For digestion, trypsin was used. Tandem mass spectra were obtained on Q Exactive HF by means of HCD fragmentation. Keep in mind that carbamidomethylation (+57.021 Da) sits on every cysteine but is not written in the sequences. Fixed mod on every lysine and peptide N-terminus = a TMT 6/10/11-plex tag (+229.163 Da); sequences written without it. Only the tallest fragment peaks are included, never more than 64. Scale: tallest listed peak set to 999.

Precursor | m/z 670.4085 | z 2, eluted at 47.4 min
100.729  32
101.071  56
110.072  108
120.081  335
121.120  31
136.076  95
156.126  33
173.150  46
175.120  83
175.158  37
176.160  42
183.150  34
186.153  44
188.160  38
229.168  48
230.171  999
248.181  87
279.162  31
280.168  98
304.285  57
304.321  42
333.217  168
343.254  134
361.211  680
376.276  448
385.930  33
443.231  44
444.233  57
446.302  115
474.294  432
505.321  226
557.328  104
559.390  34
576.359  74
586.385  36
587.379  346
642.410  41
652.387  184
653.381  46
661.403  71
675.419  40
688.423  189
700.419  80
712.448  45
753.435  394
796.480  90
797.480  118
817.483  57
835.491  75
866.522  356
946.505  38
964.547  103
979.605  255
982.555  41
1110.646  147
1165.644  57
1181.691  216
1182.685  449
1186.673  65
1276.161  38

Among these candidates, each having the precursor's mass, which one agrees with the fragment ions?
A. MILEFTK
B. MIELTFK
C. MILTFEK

The answer is C.

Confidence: near certain, 99%
Marked peaks: 376.276 is y1; 505.321 is y2; 652.387 is y3; 753.435 is y4; 866.522 is y5; 979.605 is y6; 361.211 is b1; 474.294 is b2; 587.379 is b3; 688.423 is b4; 835.491 is b5; 964.547 is b6; 817.483 is b5-H2O; 333.217 is a1; 446.302 is a2; 559.390 is a3; 661.403 is prec-H2O²⁺; 120.081 is Imm-F; 230.171 is cleaved tag